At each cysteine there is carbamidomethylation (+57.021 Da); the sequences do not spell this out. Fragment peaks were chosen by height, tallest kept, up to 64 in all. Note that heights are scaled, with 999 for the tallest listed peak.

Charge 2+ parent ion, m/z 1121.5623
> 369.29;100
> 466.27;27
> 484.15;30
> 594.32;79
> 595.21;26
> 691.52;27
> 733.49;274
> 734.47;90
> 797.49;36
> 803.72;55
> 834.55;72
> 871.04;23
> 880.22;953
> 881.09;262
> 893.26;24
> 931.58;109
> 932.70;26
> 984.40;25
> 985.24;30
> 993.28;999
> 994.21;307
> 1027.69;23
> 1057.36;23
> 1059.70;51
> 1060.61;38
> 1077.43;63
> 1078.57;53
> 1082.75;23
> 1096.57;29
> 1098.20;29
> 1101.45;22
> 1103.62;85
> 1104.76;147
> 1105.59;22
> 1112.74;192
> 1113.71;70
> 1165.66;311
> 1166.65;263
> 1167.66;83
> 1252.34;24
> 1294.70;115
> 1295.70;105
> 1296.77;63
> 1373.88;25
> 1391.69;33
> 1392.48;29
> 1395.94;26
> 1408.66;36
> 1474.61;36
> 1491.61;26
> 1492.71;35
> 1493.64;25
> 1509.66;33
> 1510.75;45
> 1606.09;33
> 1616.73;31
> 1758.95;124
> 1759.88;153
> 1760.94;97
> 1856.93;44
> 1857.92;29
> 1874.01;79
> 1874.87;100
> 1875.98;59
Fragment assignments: 369.29 [y3 +PPR], 733.49 [y7], 834.55 [y8 +T], 1165.66 [y11 +PSF], 1294.70 [y12 +E], 1758.95 [y17], 880.22 [y17²⁺], 993.28 [y19²⁺ +PE], 484.15 [b4], 1077.43 [b10], 1408.66 [b13 +PSF], 1509.66 [b14 +T], 1874.01 [b18], 871.04 [y17-H2O²⁺], 466.27 [b4-H2O], 931.58 [b9-NH3], 1391.69 [b13-NH3], 1492.71 [b14-NH3], 1856.93 [b18-NH3], 1112.74 [parent-H2O²⁺], 734.47 [y7 M+1], 932.70 [b9-NH3 M+1], 1078.57 [b10 M+1], 1166.65 [y11 M+1], 1295.70 [y12 M+1], 1493.64 [b14-NH3 M+1], 1759.88 [y17 M+1], 1857.92 [b18-NH3 M+1], 1874.87 [b18 M+1]
Proposed peptides: {"QEPEPGPNVEPSFTPPAVPPR": "90%"}
Modified residues: none | Elemental formula: C101H152N26O32 | Calculated mass: 2241.1066 Da | Precursor error: +1.5 ppm | Bonds covered: 7 of 20 | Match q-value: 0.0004 | Protein: Microtubule-associated protein 1A (Map1a, Q9QYR6) | Taxon: Mus musculus | Observed mass: 2241.110 Da

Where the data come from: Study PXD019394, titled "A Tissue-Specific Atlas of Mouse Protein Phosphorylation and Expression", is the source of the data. Taxonomy: Mus musculus. Experimental condition: run type: fraction series; material: brain; extract: whole proteome, in-gel tryptic digest; fraction: 1. The proteins were cleaved with trypsin. Acquisition details: instrument LTQ Orbitrap, fragmentation CID. Fragment tolerance: 0.5 m/z.